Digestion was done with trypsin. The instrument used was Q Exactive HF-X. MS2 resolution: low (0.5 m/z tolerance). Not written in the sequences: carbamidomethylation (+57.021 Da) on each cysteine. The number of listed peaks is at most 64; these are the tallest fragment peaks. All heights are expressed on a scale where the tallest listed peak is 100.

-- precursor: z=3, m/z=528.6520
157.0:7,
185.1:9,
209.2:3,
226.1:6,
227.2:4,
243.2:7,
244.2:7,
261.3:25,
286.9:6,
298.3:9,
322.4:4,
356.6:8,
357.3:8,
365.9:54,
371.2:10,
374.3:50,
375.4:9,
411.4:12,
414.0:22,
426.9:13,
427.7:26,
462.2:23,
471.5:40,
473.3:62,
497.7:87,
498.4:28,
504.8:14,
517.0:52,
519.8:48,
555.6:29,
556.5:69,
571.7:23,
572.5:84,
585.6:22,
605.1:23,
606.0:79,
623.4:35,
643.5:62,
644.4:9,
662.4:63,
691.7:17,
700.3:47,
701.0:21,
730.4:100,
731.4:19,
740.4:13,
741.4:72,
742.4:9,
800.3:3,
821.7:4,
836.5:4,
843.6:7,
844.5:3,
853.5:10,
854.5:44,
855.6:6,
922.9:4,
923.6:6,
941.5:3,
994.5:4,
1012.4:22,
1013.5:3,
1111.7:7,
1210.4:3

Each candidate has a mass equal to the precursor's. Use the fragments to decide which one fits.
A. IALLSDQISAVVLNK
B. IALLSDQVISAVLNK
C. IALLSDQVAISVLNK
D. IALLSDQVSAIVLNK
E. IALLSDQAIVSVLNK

The answer is A, IALLSDQISAVVLNK.

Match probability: 0.99
Peak labels:
730.4,y7
572.5,y5
606.0,b12 2+
741.4,b7
556.5,b11 2+
662.4,b13 2+
473.3,y4
643.5,y6
365.9,y7 2+
374.3,y3
700.3,y13 2+
854.5,b8
471.5,b9 2+
498.4,b5
427.7,b8 2+
261.3,y2
462.2,b9-H2O 2+
731.4,y7 iso1
411.4,b4
371.2,b7 2+
185.1,b2
298.3,b3
742.4,b7 iso1
375.4,y3 iso1
644.4,y6 iso1
244.2,y2-NH3
243.2,y2-H2O
1111.7,b11
843.6,y8
923.6,b9-H2O
855.6,b8 iso1
286.9,y5 2+
836.5,b8-H2O
322.4,y6 2+
994.5,b10-H2O
844.5,y8 iso1
941.5,b9